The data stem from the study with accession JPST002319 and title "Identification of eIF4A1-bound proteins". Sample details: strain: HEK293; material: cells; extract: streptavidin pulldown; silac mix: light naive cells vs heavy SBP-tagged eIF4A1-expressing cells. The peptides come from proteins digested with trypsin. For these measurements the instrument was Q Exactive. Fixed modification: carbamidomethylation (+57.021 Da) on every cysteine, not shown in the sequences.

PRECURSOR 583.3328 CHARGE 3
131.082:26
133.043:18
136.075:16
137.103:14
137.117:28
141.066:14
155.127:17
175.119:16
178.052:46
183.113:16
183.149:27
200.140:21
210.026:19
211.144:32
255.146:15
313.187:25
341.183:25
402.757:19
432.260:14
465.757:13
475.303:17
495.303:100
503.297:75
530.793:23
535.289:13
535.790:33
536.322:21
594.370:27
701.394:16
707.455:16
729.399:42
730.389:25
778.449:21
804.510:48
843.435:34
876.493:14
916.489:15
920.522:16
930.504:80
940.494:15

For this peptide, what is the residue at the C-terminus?
Lysine, symbol K.

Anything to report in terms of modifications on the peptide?
Yes, this peptide has a heavy SILAC label on R1 and a heavy SILAC label on K17.

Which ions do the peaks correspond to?
137.12	y1-H2O+
155.13	y1+
341.18	int VPSG
402.76	y8++
432.26	b4+
475.30	a5+
495.30	y5+
503.30	b5+
594.37	y6+
701.39	a7+
707.46	y7+
729.40	b7+
804.51	y8+
843.44	b8+

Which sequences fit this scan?
R[Label:13C(6)15N(4)]PPAAPENTPLVPSGVK[Label:13C(6)15N(2)] (secure)

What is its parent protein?
Protein PRRC2A (PRRC2A, P48634), residues 124 to 140.